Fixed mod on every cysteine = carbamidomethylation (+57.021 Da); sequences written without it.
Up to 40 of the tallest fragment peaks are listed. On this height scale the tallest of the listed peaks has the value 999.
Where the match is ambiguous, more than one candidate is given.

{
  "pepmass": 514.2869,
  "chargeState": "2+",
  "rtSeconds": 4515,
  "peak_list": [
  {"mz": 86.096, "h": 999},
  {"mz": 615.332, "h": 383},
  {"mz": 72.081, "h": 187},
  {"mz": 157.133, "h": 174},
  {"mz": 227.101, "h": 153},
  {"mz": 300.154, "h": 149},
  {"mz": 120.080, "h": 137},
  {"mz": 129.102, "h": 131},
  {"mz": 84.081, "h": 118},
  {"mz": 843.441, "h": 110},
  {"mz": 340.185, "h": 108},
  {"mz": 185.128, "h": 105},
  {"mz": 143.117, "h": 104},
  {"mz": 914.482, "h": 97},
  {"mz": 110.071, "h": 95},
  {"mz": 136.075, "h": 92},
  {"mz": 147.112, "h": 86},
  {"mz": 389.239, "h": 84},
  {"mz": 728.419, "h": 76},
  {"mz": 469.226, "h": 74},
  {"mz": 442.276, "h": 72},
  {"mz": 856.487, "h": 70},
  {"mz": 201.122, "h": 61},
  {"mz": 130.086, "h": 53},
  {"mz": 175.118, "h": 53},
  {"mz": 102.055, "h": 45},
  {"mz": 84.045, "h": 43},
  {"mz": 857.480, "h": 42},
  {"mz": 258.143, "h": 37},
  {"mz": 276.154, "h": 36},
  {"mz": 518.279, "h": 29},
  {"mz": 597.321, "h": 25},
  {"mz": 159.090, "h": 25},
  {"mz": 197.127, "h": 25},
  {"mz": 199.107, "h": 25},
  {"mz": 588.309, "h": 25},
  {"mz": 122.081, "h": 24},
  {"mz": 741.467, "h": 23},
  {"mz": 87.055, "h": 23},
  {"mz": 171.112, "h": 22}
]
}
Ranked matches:
#1 IADIPELEK: 0.99
Chemical formula: C46H78N10O16
Calculated mass: 1026.5597 Da
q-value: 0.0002
From protein: CERS5_6 (MEDL_15948, A0A8S3QW06)
Taxon: Mytilus edulis
Measured neutral mass: 1026.559 Da
Stretches of unproven order: none
Peak annotations:
ion	m/z
y1+	147.112
y2+	276.154
y3+	389.239
y4+	518.279
y5+	615.332
y6+	728.419
y7+	843.441
y8+	914.482
b2+	185.128
b3+	300.154
y1-H2O+	129.102
y1-NH3+	130.086
y2-H2O+	258.143
y5-H2O+	597.321
a2+	157.133
internal PE-CO	199.107
internal PE	227.101
internal IPE	340.185
internal PELE	469.226
immonium E-H2O	84.045
immonium K-NH3	84.081
immonium L/I	86.096
immonium E	102.055

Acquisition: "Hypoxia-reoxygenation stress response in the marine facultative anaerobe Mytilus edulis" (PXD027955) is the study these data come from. Organism: Mytilus edulis. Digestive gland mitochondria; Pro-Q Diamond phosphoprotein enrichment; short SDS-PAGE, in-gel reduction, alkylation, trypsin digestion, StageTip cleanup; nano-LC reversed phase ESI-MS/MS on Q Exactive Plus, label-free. Conditions of this sample: material: digestive gland mitochondria; extract: phosphoprotein enrichment; treatment: hypoxia-reoxygenation (10 min anoxia, 15 min reoxygenation). Cleavage enzyme: trypsin.